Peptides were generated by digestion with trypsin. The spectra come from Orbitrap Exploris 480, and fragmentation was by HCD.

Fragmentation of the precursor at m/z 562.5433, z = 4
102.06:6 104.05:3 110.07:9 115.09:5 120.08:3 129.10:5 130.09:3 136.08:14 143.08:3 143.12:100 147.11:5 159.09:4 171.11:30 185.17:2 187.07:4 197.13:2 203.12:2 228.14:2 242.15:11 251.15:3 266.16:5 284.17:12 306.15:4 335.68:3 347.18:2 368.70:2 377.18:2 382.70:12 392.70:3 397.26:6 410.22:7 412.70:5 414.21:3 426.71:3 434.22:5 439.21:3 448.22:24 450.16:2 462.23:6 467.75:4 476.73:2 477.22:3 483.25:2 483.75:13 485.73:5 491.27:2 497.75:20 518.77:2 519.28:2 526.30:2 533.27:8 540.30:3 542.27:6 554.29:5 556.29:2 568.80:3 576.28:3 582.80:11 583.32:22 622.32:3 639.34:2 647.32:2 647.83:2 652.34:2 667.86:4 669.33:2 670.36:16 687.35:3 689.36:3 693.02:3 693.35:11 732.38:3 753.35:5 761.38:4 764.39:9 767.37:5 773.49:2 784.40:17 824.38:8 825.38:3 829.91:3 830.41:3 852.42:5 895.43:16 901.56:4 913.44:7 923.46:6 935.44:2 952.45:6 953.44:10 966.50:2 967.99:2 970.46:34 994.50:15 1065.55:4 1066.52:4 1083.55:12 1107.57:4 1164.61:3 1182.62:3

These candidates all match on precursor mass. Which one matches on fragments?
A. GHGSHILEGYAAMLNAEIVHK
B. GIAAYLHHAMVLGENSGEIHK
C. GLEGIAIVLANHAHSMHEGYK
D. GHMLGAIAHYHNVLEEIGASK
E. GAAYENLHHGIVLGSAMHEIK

B, peptide GIAAYLHHAMVLGENSGEIHK. Ion matches (b and y): 3 for A, 29 for B, 3 for C, 3 for D and 2 for E.

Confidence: secure
What each peak is: 102.06: imm. E, 104.05: imm. M, 110.07: imm. H, 115.09: int AA-CO, 129.10: y1-H2O, 130.09: y1-NH3, 136.08: imm. Y, 143.08: int AA, 143.12: a2, 147.11: y1, 171.11: b2, 187.07: int GE, 242.15: b3, 251.15: int LH, 266.16: y2-H2O, 284.17: y2, 306.15: int AAY, 335.68: y6++, 392.70: y7++, 397.26: y3, 439.21: int HAMV, 448.22: y8-H2O++, 462.23: y13+++, 467.75: b9++, 476.73: y9-H2O++, 477.22: y9-NH3++, 485.73: y9++, 526.30: y4, 533.27: b10++, 542.27: y10++, 582.80: b11++, 583.32: y5, 652.34: y6-H2O, 667.86: b13++, 669.33: y18+++, 670.36: y6, 693.02: y19+++, 732.38: b14++, 761.38: y14++, 767.37: y7-NH3, 784.40: y7, 829.91: y15++, 830.41: y15++ iso1, 852.42: b17-H2O++, 895.43: y8-H2O, 913.44: y8, 952.45: y9-H2O, 953.44: y9-NH3, 967.99: y17++, 970.46: y9, 994.50: y18-H2O++, 1066.52: y10-NH3, 1083.55: y10, 1164.61: b11, 1182.62: y11